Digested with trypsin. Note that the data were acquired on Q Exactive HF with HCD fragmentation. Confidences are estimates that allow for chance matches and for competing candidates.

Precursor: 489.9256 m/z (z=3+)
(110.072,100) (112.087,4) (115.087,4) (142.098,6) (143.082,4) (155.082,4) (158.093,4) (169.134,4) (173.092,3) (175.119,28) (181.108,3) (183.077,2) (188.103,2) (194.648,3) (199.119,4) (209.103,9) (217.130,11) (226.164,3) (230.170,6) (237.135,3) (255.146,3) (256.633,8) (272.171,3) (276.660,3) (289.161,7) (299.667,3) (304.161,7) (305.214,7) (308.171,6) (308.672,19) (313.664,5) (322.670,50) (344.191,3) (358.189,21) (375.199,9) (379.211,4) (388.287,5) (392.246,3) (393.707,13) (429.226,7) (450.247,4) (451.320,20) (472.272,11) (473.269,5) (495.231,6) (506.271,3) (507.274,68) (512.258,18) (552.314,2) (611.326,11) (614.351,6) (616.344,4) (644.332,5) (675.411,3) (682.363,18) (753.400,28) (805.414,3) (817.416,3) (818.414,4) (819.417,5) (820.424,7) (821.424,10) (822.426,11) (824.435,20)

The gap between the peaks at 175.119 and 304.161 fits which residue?
Difference 129.042, in line with glutamate (E) (residue mass 129.043).

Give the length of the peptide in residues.
Number of residues: 11.

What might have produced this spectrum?
[TMTpro]-SDHAAAVHAER
Reliability: secure, 99%
Lower-ranked matches: none

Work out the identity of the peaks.
110.072 = immonium H | 112.087 = immonium R-NH3 | 115.087 = int AA-CO | 143.082 = int AA | 158.093 = y1-NH3 | 175.119 = y1 | 181.108 = int HA-CO | 188.103 = y3++ | 209.103 = int HA | 237.135 = int VH | 256.633 = y4++ | 304.161 = y2 | 305.214 = whole tag | 308.171 = int AVH | 313.664 = b3-H2O++ | 322.670 = b3++ | 358.189 = b4++ | 375.199 = y3 | 379.211 = int AAVH | 392.246 = b1 | 393.707 = b5++ | 429.226 = b6++ | 495.231 = y4-NH3 | 507.274 = b2 | 512.258 = y4 | 611.326 = y5 | 616.344 = a3 | 644.332 = b3 | 682.363 = y6 | 753.400 = y7 | 824.435 = y8

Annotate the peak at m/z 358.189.
The ion observed at m/z 358.189 is b4++. It represents the first 4 residues (SDHA), charge 2+.

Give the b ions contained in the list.
b1, b2, b3, b4, b5 and b6.

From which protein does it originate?
Acyl-CoA-binding domain-containing protein 4 (ACBP4, Q9MA55), residues 347 to 357 (other genes whose proteins hold it: 9).

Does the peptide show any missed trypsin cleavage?
Missed cleavages: none.